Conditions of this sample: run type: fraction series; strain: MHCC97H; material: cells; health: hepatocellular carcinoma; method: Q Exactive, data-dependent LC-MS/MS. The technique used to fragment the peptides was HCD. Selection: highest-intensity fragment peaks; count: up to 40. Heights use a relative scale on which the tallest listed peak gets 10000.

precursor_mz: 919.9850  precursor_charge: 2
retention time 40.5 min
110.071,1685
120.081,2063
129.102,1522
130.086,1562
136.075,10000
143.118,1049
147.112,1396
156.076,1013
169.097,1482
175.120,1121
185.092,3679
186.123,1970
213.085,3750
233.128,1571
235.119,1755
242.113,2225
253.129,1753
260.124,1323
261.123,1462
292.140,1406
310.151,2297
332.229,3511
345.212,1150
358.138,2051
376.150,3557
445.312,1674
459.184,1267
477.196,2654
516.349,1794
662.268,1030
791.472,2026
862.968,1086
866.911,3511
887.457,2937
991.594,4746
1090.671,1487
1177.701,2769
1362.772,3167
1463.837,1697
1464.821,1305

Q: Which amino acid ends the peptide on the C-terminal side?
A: G = glycine.

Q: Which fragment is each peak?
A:
- 332.23: y3+
- 445.31: y4+
- 516.35: y5+
- 791.47: y7+
- 991.59: y9+
- 1090.67: y10+
- 1177.70: y11+
- 1362.77: y13+
- 1463.84: y14+
- 213.09: b2+
- 376.15: b3+
- 477.20: b4+
- 662.27: b6+
- 186.12: y2-H2O+
- 358.14: b3-H2O+
- 459.18: b4-H2O+
- 185.09: a2+
- 233.13: internal-PY-CO
- 261.12: internal-PY
- 120.08: imm. F
- 136.08: imm. Y

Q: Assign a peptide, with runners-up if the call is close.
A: DPYTGQSVSLFQALKKG (confident)